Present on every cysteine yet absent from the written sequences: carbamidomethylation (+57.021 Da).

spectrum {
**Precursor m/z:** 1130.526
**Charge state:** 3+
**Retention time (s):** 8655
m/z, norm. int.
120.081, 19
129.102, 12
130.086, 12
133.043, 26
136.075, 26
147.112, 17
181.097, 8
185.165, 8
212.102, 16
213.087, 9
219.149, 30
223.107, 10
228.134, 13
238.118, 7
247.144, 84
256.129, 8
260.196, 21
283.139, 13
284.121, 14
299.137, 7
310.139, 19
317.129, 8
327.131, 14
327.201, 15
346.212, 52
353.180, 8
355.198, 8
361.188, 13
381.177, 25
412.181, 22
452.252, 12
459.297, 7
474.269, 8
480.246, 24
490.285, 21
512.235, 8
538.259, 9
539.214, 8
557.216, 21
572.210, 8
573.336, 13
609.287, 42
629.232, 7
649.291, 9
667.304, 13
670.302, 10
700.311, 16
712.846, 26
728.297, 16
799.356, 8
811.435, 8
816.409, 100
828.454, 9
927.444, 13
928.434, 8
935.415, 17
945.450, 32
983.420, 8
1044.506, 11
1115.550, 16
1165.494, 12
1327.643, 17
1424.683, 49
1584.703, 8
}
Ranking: {"VFVINPGTPNAECGVSYCPPDAVEPNDTEIK": 0.99}
Formula: C147H225N37O51S2
Theoretical neutral mass: 3388.5592 Da
Matched intensity: 85%
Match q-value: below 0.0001
Organism: Proteus mirabilis
Observed mass: 3388.556 Da
Order not shown by the fragments: V1-F2, P6-T8, P9-Y17, P20-D21, P25-D27, T28-E29
Fragment annotation:
120.081 immonium F
129.102 y1-H2O
130.086 y1-NH3
133.043 immonium C(cam)
136.075 immonium Y
147.112 y1
212.102 int NP
213.087 int PD
219.149 a2
228.134 int IN
238.118 int PGT-H2O
247.144 b2
256.129 int PGT
260.196 y2
283.139 int PNA
284.121 int PDA
310.139 int PPD
317.129 int CGV
327.131 int PND
327.201 int VIN
346.212 b3
353.180 int PGTP
381.177 int PPDA
412.181 int PNAE
459.297 b4
474.269 int FVIN
480.246 int PPDAV
490.285 y4
512.235 int PDAVE
538.259 int PGTPNA
557.216 int PNDTE
572.210 int PNAEC
573.336 b5
609.287 int PPDAVE
629.232 int PNAECG
670.302 int PNDTEI
712.846 y13^2+
811.435 b8-NH3
816.409 y7
828.454 b8
927.444 y8-H2O
928.434 y8-NH3
945.450 y8
1044.506 y9
1115.550 y10
1327.643 y12
1424.683 y13
1584.703 y14

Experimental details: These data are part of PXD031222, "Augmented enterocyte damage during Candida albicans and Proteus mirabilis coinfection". Species in the dataset: Candida albicans and Proteus mirabilis HI4320. Conditions of this sample: strain: HI4320; medium: KBM cell culture medium; treatment: none (unconditioned medium); time: 5 h. Digestion was done with trypsin. The mass spectrometer used for acquisition was Q Exactive HF.